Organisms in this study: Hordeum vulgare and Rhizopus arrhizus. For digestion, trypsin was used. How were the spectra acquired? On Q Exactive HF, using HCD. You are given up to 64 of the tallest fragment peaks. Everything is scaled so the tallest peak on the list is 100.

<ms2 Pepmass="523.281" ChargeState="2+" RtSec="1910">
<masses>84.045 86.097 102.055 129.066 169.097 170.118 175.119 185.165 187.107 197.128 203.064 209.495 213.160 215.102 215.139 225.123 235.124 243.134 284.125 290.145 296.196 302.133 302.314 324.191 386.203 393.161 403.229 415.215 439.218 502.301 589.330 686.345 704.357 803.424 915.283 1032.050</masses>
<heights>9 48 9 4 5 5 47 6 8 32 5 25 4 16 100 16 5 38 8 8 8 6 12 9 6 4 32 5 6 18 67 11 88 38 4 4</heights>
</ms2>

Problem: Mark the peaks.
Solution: 175.119 is y(1), 290.145 is y(2), 403.229 is y(3), 502.301 is y(4), 589.330 is y(5), 704.357 is y(6), 803.424 is y(7), 243.134 is b(2), 386.203 is y(3)-NH3, 686.345 is y(6)-H2O, 225.123 is b(2)-H2O, 324.191 is b(3)-H2O, 439.218 is b(4)-H2O, 102.055 is a(1), 215.139 is a(2), 169.097 is SV-H2O internal, 185.165 is LV-CO internal, 187.107 is SV internal, 203.064 is DS internal, 213.160 is LV internal, 215.102 is VD internal, 284.125 is VDS-H2O internal, 302.133 is VDS internal, 415.215 is LVDS internal, 84.045 is immonium E-H2O, 86.097 is immonium L/I

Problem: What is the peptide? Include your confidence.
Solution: ELVDSVLDR - near certain